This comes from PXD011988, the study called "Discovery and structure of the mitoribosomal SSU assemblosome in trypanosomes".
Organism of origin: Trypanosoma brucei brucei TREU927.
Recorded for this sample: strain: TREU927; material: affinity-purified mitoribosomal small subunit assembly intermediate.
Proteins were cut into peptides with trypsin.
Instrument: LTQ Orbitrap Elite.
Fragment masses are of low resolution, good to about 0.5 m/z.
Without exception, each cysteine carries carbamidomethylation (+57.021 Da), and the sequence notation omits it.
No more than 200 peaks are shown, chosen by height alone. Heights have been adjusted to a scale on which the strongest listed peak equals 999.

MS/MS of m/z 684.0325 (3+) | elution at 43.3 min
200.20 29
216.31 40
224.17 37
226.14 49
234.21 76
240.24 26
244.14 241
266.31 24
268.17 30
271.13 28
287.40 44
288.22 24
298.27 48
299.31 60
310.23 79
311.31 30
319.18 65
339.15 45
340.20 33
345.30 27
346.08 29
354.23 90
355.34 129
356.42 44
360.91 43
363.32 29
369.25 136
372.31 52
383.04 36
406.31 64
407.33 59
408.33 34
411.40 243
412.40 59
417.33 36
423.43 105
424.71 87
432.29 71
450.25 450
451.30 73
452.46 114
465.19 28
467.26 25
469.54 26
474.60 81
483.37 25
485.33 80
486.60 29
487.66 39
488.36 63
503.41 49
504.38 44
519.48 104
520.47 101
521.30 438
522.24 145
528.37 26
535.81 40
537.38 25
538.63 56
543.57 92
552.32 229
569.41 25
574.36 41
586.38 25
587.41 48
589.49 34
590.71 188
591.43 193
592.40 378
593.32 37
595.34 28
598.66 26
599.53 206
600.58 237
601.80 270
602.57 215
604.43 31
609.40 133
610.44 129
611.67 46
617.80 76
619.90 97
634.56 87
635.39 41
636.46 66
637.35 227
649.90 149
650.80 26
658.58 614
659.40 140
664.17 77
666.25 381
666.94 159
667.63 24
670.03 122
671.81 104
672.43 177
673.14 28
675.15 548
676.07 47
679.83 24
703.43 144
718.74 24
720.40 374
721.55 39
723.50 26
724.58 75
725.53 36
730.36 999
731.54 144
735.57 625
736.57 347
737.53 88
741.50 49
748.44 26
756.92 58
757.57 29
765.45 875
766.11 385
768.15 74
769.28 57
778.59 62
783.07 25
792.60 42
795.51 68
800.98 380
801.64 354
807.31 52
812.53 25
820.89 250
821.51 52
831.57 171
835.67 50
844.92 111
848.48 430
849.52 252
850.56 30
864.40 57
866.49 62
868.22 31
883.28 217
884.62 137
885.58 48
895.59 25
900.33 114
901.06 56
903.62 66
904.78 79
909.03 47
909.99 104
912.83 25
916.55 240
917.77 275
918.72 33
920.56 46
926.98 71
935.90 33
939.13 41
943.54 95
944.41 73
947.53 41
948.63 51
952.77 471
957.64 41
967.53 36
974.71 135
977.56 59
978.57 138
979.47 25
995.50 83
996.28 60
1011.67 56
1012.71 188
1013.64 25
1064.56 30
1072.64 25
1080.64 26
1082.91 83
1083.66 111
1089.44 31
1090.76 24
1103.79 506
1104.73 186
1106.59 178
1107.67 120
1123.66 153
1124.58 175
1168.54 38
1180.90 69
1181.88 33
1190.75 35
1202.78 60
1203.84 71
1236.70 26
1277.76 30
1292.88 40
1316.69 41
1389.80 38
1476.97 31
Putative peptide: TPVLPQVPAAEVQQAASESK 0.99
Calculated monoisotopic mass: 2049.0742 Da; Error: +0.7 ppm; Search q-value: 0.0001; Source protein: Large ribosomal subunit protein mL46 (Tb07.26A24.460, Q57X87); Organism: Trypanosoma brucei; Precursor neutral mass: 2049.076 Da; Order not shown by the fragments: T1-V3, P5-Q6, P8-A9
Ions assigned:
b14²⁺: 730.36
b15²⁺: 765.45
b7: 735.57
y13²⁺: 658.58
b11: 1103.79
b19²⁺: 952.77
y4: 450.25
y5: 521.30
y8: 848.48
b13²⁺: 666.25
b16²⁺: 800.98
y6: 592.40
y7: 720.40
b7 13C: 736.57
y18-H2O²⁺: 917.77
y8 13C: 849.52
b4: 411.40
b11²⁺: 552.32
b11 13C: 1104.73
y5 13C: 522.24
y7-NH3: 703.43
b10: 974.71
b19-H2O²⁺: 943.54
b11-H2O²⁺: 543.57
y2: 234.21
y4 13C: 451.30
y4-H2O: 432.29
b9: 903.62
b6: 636.46
b12: 1202.78
b4 13C: 412.40
b3: 298.27
y9: 947.53
y7 13C: 721.55
y6 13C: 593.32
y3: 363.32
y3-H2O: 345.30